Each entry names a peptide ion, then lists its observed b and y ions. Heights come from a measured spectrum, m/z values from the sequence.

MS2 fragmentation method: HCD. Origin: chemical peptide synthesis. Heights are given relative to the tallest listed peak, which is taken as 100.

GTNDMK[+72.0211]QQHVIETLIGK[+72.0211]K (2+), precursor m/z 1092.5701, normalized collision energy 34
147.113 : 31% y(1)
159.076 : 4% b(2)
347.229 : 52% y(2)
388.146 : 23% b(4)
404.250 : 100% y(3)
517.334 : 39% y(4)
519.187 : 14% b(5)
630.419 : 13% y(5)
719.303 : 11% b(6)
731.466 : 25% y(6)
733.422 : 4% y(12)^2
777.865 : 7% b(13)^2
833.480 : 6% y(13)^2
847.361 : 5% b(7)
860.509 : 18% y(7)
899.001 : 7% y(14)^2
973.593 : 26% y(8)
975.420 : 5% b(8)
1013.536 : 7% y(16)^2
1072.661 : 15% y(9)
1112.479 : 29% b(9)
1209.720 : 20% y(10)
1211.547 : 32% b(10)
1324.631 : 13% b(11)
1337.779 : 9% y(11)
1453.674 : 5% b(12)
1465.837 : 9% y(12)
1554.722 : 5% b(13)
1667.806 : 7% b(14)
1837.911 : 5% b(16)

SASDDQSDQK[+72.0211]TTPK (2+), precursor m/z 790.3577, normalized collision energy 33
147.113 : 32% y(1)
159.076 : 47% b(2)
244.166 : 82% y(2)
345.213 : 24% y(3)
446.261 : 24% y(4)
774.436 : 37% y(6)
889.463 : 67% y(7)
976.495 : 100% y(8)
1219.580 : 35% y(10)
1334.607 : 31% y(11)

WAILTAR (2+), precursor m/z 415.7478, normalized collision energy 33
175.119 : 45% y(1)
246.156 : 8% y(2)
258.124 : 31% b(2)
347.204 : 20% y(3)
460.288 : 55% y(4)
573.372 : 81% y(5)
644.409 : 100% y(6)

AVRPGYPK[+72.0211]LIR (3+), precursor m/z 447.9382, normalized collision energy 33
171.113 : 6% b(2)
175.119 : 73% y(1)
288.203 : 60% y(2)
301.205 : 2% y(4)^2
322.679 : 2% b(6)^2
327.214 : 26% b(3)
349.732 : 73% y(5)^2
371.206 : 12% b(7)^2
401.287 : 62% y(3)
481.288 : 67% b(5)
586.351 : 14% y(9)^2
601.403 : 59% y(4)
635.885 : 6% y(10)^2
644.352 : 50% b(6)
698.456 : 100% y(5)
918.541 : 2% y(7)
941.520 : 5% b(8)
1015.594 : 2% y(8)

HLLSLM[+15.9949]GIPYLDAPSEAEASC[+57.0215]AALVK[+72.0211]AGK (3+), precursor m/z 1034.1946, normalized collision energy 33
147.113 : 92% y(1)
204.134 : 20% y(2)
251.150 : 9% b(2)
275.171 : 30% y(3)
364.234 : 10% b(3)
475.287 : 67% y(4)
574.356 : 15% y(5)
768.407 : 27% b(7)
881.491 : 100% b(8)
1141.607 : 14% b(10)
1440.755 : 27% b(13)
1482.259 : 52% y(28)^2